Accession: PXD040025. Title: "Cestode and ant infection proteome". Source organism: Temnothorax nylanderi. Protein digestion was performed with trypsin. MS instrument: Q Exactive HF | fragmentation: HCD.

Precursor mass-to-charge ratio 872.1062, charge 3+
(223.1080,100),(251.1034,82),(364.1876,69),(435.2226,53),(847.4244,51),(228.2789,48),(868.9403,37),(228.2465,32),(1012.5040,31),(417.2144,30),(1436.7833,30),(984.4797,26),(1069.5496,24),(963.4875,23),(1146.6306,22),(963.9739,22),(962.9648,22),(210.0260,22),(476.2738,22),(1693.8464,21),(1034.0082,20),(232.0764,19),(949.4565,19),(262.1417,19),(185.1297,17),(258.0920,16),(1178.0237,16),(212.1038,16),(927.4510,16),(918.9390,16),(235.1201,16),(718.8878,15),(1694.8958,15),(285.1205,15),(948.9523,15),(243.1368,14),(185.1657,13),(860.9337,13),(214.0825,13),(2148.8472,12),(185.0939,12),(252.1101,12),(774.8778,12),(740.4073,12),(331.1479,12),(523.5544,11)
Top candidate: none found
Precursor neutral mass: 2613.297 Da